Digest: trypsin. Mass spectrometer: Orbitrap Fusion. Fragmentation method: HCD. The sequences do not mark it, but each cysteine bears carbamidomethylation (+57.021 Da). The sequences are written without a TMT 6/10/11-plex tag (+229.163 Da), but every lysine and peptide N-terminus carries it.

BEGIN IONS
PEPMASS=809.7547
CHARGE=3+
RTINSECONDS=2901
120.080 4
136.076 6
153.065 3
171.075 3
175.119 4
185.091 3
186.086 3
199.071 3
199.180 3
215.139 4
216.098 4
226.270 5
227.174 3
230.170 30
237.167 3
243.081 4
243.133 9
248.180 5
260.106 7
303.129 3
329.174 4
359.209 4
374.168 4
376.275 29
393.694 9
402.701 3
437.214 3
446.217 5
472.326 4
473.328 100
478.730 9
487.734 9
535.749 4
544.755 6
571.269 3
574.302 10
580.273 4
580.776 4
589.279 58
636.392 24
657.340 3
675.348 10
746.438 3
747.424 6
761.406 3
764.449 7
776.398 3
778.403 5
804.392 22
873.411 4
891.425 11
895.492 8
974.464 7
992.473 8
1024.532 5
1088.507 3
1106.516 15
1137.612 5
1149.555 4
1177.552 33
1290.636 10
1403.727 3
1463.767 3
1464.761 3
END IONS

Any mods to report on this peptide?
No, none.

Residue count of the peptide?
Number of residues: 17.

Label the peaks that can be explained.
[(376.28, "y1"), (473.33, "y2"), (237.17, "y2++"), (636.39, "y3"), (764.45, "y4"), (895.49, "y5"), (1024.53, "y6"), (1137.61, "y7"), (359.21, "b1"), (574.30, "b3"), (675.35, "b4"), (804.39, "b5"), (891.43, "b6"), (992.47, "b7"), (1106.52, "b8"), (1177.55, "b9"), (1290.64, "b10"), (1403.73, "b11"), (746.44, "y4-H2O"), (747.42, "y4-NH3"), (657.34, "b4-H2O"), (873.41, "b6-H2O"), (974.46, "b7-H2O"), (1088.51, "b8-H2O"), (776.40, "a5"), (1149.56, "a9"), (186.09, "internal NA"), (199.18, "internal IL-CO"), (215.14, "internal LE-CO"), (216.10, "internal SQ"), (227.17, "internal IL"), (243.13, "internal LE"), (260.11, "internal MQ"), (303.13, "internal STN"), (374.17, "internal STNA"), (136.08, "immonium Y"), (230.17, "whole tag")]

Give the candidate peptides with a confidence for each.
ESQTESTNAILEMQYPK (99%)

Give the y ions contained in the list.
y1, y2, y3, y4, y5, y6 and y7.